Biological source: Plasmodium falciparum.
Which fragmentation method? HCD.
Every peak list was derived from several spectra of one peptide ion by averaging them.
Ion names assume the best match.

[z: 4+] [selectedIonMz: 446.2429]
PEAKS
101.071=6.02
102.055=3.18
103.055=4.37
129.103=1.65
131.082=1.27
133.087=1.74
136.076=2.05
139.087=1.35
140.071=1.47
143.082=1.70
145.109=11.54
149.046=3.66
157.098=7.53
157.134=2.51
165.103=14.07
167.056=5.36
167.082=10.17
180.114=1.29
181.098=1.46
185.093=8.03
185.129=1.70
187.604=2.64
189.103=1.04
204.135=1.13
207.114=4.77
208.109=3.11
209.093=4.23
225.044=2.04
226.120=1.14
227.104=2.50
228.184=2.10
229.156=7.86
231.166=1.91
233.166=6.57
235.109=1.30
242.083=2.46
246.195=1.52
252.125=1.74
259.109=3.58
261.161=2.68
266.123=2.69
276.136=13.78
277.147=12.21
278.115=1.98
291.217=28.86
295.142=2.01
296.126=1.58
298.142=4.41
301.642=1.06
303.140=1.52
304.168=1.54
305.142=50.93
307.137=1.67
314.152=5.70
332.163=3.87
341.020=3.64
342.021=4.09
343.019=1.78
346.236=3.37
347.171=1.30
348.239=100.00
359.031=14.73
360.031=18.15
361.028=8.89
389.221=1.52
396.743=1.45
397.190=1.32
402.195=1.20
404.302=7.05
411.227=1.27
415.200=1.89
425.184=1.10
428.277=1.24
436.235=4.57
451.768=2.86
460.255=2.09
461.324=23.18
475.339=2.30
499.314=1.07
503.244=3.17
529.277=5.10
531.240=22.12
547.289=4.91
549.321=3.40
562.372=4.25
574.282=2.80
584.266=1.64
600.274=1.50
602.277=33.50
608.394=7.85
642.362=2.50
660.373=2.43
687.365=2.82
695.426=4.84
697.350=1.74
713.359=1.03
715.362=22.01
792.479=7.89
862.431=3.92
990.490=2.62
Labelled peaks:
m/z 348.239: y2
m/z 305.142: b1
m/z 602.277: b4
m/z 291.217: y1
m/z 461.324: y3
m/z 531.240: b3
m/z 715.362: b5
m/z 276.136: int(FQ)
m/z 277.147: a1
m/z 145.109: tag ion
m/z 167.082: int(PS-18)
m/z 185.093: int(PS)
m/z 792.479: y6
m/z 608.394: y4
m/z 157.098: int(PS-28)
m/z 233.166: int(LF-28)
m/z 101.071: imm(Q)
m/z 314.152: int(PSF-18)
m/z 695.426: y5
m/z 207.114: int(SF-28)
m/z 298.142: int(PEA)
m/z 209.093: int(PE-18)
m/z 862.431: b6
m/z 332.163: int(PSF)
m/z 102.055: imm(E)
m/z 503.244: a3
m/z 451.768: y7-18(2+)
m/z 687.365: a5
m/z 574.282: a4
m/z 261.161: int(LF)
m/z 990.490: b7
m/z 157.134: int(AL-28)
m/z 227.104: int(PE)
m/z 460.255: int(ALFQ)
m/z 231.166: y3(2+)
m/z 697.350: b5-18
m/z 185.129: int(AL)
m/z 584.266: b4-18
m/z 389.221: int(LFQ)
m/z 396.743: y6(2+)
m/z 235.109: int(SF)
m/z 411.227: int(PEAL)
m/z 402.195: b2
m/z 226.120: int(QP)
Top hit: [iTRAQ4plex]-C[Carbamidomethyl]PEALFQPSFLGK[iTRAQ4plex] (very high)
Elemental formula: C77[13C]6H128N18[15N]2O21S
Intensity explained: 71%
Cleavages seen: 12 of 12
Stretches of unproven order: none